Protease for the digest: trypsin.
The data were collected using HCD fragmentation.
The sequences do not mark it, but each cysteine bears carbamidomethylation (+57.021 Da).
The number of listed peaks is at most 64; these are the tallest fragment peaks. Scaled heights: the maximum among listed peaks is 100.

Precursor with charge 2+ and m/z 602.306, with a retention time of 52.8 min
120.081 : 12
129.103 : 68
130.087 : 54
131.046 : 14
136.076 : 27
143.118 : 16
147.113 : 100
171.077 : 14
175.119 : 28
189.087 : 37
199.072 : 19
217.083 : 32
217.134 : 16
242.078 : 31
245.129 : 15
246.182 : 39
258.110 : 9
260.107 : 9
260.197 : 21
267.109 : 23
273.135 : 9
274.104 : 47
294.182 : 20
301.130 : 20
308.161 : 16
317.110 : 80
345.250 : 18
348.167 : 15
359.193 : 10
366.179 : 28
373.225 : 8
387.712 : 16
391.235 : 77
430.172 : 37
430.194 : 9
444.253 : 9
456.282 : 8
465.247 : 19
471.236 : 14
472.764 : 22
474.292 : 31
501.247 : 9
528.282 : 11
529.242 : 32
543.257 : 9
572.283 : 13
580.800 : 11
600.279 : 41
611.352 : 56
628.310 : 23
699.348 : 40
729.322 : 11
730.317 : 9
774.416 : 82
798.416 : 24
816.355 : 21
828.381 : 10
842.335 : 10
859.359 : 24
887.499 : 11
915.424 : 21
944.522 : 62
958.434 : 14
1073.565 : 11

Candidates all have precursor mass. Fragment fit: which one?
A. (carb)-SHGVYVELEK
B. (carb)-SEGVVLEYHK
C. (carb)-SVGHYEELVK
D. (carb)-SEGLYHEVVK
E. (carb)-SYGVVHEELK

Answer: D
b and y ions matched: 4 for A, 9 for B, 6 for C, 18 for D and 5 for E.

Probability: 0.99
Ion assignments:
ion	m/z
y1-H2O	129.103
y1-NH3	130.087
b1	131.046
immonium Y	136.076
y1	147.113
b2-H2O	242.078
y2	246.182
internal HE	267.109
internal YH-CO	273.135
internal YH	301.130
b3	317.110
y3	345.250
internal HEV-H2O	348.167
internal HEV	366.179
y6++	387.712
internal YHE	430.172
b4	430.194
y7++	444.253
y4-H2O	456.282
internal HEVV	465.247
internal GLYH	471.236
y8++	472.764
y4	474.292
y9-H2O++	528.282
internal YHEV	529.242
internal LYHE	543.257
y5	611.352
b6	730.317
y6	774.416
b7	859.359
y7	887.499
y8	944.522
b8	958.434
y9	1073.565